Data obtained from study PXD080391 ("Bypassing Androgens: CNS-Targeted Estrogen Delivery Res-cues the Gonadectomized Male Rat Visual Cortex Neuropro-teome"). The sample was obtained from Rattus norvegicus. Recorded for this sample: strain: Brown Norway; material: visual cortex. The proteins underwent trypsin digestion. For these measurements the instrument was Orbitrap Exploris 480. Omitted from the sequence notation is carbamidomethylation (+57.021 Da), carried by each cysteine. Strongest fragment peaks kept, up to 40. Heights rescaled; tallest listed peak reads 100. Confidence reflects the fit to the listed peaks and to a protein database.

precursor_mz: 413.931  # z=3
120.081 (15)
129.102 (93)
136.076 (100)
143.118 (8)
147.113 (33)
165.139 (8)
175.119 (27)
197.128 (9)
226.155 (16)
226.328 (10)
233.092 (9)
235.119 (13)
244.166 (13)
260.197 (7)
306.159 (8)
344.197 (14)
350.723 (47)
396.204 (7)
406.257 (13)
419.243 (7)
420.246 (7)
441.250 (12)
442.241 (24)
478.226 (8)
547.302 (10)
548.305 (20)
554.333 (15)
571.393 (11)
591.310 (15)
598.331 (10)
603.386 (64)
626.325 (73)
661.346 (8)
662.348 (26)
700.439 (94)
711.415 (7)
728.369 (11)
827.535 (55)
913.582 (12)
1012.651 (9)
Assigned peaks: 129.10: y1-H2O; 147.11: y1; 913.58: y8; 1012.65: y9
Candidate: GGIVSQVKVPKK [0.85]; another sequence or form [0.15]
Formula: C56H102N16O15; Calculated monoisotopic mass: 1238.7711 Da; Intensity explained: 16%; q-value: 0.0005; Protein: Ubiquitin-like modifier-activating enzyme 1 (Uba1, Q5U300); Protein positions: 289-300; Taxon: Rattus norvegicus; Stretches of unproven order: G1-I3, S5-K11